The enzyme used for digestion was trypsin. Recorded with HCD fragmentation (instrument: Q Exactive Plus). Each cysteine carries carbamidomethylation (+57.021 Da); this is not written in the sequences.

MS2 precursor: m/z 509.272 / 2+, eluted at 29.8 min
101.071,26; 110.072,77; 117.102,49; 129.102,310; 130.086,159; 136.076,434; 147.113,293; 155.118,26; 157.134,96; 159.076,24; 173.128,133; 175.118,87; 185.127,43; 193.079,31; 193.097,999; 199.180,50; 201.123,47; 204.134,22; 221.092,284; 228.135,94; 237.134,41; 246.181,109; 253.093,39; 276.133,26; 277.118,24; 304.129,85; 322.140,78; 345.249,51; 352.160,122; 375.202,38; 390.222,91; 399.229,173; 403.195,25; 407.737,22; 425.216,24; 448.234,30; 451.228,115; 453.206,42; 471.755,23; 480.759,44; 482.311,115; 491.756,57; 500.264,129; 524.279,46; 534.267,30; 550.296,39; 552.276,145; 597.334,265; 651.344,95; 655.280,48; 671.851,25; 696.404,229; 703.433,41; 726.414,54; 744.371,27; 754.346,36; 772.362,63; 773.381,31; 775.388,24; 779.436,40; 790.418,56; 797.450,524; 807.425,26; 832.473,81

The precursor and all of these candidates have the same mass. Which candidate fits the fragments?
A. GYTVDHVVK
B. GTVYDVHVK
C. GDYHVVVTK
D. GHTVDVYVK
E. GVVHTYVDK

Option A, GYTVDHVVK. Matched ions (b and y): 12 for A, 7 for B, 2 for C, 4 for D and 3 for E.

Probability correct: 0.99
Peak assignments:
m/z 193.097: a2
m/z 797.450: y7
m/z 136.076: imm(Y)
m/z 129.102: y1-H2O
m/z 147.113: y1
m/z 221.092: b2
m/z 597.334: y5
m/z 696.404: y6
m/z 399.229: y7^2
m/z 130.086: y1-NH3
m/z 173.128: int(TV-CO)
m/z 500.264: precursor-H2O^2
m/z 352.160: int(VDH)
m/z 482.311: y4
m/z 451.228: int(VDHV)
m/z 246.181: y2
m/z 390.222: y7-H2O^2
m/z 304.129: b3-H2O
m/z 322.140: b3
m/z 110.072: imm(H)
m/z 772.362: b7
m/z 345.249: y3
m/z 655.280: b6-H2O
m/z 201.123: int(TV)
m/z 480.759: y8^2
m/z 453.206: int(TVDH)
m/z 237.134: int(HV)
m/z 779.436: y7-H2O
m/z 253.093: int(DH)
m/z 754.346: b7-H2O
m/z 744.371: a7
m/z 403.195: b4-H2O
m/z 471.755: y8-H2O^2